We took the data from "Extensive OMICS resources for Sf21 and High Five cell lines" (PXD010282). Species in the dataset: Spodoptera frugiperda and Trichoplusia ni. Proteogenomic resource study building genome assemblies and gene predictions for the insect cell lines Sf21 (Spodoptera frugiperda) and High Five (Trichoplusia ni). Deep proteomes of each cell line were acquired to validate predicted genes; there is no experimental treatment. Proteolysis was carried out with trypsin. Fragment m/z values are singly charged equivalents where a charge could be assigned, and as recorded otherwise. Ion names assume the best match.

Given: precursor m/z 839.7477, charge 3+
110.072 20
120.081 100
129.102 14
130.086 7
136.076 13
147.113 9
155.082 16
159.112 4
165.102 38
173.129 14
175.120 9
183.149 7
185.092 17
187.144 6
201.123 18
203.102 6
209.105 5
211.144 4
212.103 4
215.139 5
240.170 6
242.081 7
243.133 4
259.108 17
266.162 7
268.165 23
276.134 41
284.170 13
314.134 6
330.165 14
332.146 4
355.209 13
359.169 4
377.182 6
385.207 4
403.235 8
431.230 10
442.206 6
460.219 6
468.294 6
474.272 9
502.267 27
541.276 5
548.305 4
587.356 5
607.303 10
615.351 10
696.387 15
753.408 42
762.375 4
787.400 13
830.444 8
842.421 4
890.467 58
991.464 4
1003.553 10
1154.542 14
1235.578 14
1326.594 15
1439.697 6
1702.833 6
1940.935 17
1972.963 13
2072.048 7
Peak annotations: 147.113: y1, 284.170: y2, 355.209: y3, 468.294: y4, 696.387: y6, 753.408: y7, 890.467: y8, 1003.553: y9, 1154.542: y10, 1326.594: y12, 1940.935: y18, 276.134: b2, 377.182: b3, 129.102: y1-H2O, 130.086: y1-NH3, 266.162: y2-H2O, 259.108: b2-NH3, 359.169: b3-H2O, 460.219: b4-H2O, 155.082: internal PG, 173.129: internal TV-CO, 185.092: internal TT-H2O, 201.123: internal TV, 203.102: internal TT, 209.105: internal AH, 268.165: internal PGI, 431.230: internal PGIY, 502.267: internal PGIYA, 615.351: internal PGIYAI, 110.072: immonium H, 120.081: immonium F, 136.076: immonium Y
Suggested sequence: FQTTVPGIYAIGDC[+47.9847]IHGPMLAHK, 0.90
Modifications: trioxidation on C14; Theoretical neutral mass: 2516.2192 Da; Precursor error: +0.8 ppm; Bonds covered: 13 of 22; Order not fixed by the main ion series: F1-Q2, T4-V5, P6-I11, G12-D13, P18-M19